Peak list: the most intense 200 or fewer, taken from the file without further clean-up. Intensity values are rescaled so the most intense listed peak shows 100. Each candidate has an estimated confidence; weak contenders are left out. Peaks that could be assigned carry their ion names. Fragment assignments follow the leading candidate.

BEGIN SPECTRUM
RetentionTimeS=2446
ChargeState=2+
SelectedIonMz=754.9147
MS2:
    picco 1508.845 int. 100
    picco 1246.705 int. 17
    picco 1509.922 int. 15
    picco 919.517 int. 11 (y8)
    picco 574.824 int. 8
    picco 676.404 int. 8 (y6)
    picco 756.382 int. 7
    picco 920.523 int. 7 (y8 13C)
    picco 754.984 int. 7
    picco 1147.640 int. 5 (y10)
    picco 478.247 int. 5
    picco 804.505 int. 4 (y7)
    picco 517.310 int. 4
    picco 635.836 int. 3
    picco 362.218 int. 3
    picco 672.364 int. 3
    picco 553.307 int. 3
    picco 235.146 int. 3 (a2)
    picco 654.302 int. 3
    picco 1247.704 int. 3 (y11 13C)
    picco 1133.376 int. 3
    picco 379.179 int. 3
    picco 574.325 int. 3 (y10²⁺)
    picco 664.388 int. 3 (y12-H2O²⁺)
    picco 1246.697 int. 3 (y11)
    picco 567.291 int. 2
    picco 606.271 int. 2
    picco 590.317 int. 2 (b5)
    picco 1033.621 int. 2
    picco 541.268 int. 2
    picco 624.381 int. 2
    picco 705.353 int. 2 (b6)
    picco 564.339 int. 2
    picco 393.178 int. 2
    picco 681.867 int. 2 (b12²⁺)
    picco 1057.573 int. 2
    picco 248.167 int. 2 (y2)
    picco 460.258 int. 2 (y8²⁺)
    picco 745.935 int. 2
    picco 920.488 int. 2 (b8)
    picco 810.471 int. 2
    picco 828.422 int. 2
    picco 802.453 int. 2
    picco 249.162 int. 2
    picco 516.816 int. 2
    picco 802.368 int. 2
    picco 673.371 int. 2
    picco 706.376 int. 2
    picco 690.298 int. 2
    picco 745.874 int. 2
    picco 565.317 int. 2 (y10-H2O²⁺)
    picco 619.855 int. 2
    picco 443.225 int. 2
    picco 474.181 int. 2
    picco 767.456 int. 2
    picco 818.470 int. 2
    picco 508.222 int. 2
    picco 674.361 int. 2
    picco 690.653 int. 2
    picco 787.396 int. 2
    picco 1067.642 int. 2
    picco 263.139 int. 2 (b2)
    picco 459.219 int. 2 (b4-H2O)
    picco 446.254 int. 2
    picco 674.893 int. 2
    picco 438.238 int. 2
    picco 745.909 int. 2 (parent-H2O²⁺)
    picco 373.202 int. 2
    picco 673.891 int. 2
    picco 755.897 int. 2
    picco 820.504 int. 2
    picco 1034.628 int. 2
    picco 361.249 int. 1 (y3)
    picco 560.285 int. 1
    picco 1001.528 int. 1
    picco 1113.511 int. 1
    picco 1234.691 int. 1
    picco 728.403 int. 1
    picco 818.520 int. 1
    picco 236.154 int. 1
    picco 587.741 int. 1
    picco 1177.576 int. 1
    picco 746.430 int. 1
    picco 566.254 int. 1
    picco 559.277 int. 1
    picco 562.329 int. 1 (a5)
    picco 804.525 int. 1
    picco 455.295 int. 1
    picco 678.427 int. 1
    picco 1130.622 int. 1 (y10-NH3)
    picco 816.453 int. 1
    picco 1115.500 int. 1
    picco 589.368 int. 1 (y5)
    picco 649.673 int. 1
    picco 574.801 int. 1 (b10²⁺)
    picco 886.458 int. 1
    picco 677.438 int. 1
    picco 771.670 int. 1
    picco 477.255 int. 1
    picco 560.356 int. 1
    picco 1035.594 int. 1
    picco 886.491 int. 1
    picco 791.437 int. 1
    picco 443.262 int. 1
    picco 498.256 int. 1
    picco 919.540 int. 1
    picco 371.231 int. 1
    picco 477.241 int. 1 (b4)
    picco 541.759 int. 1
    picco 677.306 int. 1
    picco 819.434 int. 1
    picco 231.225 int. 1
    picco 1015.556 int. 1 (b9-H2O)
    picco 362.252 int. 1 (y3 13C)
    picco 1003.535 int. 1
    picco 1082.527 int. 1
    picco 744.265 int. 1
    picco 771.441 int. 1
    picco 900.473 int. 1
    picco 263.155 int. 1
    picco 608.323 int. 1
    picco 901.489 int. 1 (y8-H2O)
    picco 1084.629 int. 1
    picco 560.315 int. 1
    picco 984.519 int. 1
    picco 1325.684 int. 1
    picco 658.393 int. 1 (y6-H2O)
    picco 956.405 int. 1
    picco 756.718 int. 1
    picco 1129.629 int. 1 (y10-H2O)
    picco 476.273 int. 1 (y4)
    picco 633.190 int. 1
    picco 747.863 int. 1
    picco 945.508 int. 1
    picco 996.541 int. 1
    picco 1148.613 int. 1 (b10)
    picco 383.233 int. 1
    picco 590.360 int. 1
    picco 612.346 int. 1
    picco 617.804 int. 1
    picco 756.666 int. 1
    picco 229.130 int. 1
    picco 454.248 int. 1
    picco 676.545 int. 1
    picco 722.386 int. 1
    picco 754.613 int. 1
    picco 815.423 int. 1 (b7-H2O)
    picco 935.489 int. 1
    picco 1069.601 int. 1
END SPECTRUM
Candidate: YVVDIDKSIDITK (highly likely, 90%)
PTMs: none | Chemical formula: C68H113N15O23 | Monoisotopic mass: 1507.8134 Da | Precursor mass error: +1.0 ppm | Bonds covered: 11 of 12 | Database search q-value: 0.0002 | Measured neutral mass: 1507.815 Da | Stretches of unproven order: Y1-V2

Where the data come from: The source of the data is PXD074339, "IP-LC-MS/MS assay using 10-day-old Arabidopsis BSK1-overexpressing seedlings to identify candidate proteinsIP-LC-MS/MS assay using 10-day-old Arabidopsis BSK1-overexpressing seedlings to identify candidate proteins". Sampled organism(s): Arabidopsis thaliana. Sample details: material: seedlings; time: 10 days; extract: anti-GFP immunoprecipitation. The digesting enzyme was trypsin. Spectra from timsTOF Pro, fragmentation method CID.